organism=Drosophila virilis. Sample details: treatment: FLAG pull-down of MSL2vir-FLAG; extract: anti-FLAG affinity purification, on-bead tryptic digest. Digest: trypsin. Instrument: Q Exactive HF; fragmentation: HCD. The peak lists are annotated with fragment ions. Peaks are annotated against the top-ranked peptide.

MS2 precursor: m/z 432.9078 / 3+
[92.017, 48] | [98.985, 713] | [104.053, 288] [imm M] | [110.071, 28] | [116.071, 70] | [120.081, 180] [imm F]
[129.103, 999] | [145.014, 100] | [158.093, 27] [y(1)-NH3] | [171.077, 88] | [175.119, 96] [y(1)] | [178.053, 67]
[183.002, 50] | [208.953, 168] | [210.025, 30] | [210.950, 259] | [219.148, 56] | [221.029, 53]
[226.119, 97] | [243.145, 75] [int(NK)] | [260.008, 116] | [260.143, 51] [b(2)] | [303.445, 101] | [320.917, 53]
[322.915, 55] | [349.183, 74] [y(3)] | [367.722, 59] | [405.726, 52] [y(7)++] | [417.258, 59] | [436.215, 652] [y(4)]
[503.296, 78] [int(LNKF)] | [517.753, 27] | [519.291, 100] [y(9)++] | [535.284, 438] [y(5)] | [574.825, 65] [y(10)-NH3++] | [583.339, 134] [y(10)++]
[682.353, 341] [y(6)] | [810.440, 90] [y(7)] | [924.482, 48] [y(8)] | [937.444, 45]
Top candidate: MKLNKFVSSSR
Chance of being right: 99%
Calculated monoisotopic mass: 1295.7020 Da
Intensity explained: 46%
Bonds covered: 9 of 10
Source protein: KOW domain-containing protein (Dvir\GJ11849, B4LD51)
Protein positions: 1-11
Organism: Drosophila virilis
Observed mass: 1295.702 Da
Order taken from the database: none